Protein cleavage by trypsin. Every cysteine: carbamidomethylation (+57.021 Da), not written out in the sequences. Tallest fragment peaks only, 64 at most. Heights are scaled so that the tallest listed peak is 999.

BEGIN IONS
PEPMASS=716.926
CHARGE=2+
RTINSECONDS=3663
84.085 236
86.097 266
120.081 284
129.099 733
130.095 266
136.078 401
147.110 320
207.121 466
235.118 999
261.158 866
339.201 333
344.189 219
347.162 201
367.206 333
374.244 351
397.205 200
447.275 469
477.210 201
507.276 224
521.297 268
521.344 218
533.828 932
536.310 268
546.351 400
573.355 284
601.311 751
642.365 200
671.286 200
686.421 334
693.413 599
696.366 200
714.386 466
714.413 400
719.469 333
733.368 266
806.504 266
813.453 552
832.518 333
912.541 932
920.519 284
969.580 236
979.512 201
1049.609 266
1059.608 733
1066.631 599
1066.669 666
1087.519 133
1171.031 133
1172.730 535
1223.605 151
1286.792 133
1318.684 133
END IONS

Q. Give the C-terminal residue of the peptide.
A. Lysine (K)

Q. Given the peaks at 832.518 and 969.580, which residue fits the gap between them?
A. The gap comes to 137.062. The residue that fits is histidine (H), residue mass 137.059.

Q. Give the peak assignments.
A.
m/z 533.828: y9^2
m/z 912.541: b9
m/z 261.158: y2
m/z 601.311: b6
m/z 1059.608: b10
m/z 693.413: int PHIVVF
m/z 1066.631: y9
m/z 813.453: b8
m/z 447.275: int VPHI
m/z 714.386: b7
m/z 374.244: y3
m/z 832.518: y7
m/z 120.081: Imm-F
m/z 521.297: b10-18^2
m/z 86.097: Imm-L/I
m/z 1049.609: y9-17
m/z 969.580: y8

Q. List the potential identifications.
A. (-17.03)-QVGVPHIVVFLNK [high]

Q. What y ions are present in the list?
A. y2, y3, y7, y8 and y9.

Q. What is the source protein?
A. Elongation factor Tu (tuf, P56003, Helicobacter pylori), residues 125 to 137.

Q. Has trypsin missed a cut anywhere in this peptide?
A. None present.

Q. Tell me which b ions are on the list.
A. b6, b7, b8, b9 and b10.